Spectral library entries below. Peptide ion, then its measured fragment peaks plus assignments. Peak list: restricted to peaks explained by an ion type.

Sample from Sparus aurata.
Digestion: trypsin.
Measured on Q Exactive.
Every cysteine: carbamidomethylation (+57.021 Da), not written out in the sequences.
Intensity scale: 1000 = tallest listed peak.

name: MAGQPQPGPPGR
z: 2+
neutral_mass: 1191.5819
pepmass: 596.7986
masses: [805.430, 580.319, 203.085, 226.118, 175.090, 84.045, 388.165, 104.053, 101.071, 175.119, 426.246, 257.124, 260.106, 129.066, 403.218, 483.266, 186.087, 360.170, 990.508]
heights: [1000, 811, 430, 291, 261, 191, 166, 163, 161, 123, 118, 112, 102, 94, 71, 67, 67, 58, 55]
label: ["y8+", "y6+", "b2+", "internal QP", "a2+", "immonium Q-NH3", "b4+", "immonium M", "immonium Q", "y1+", "y4+", "internal AGQ", "b3+", "internal AG", "y8++", "y5+", "internal GQ", "a4+", "y10+"]
Posterior probability: 0.99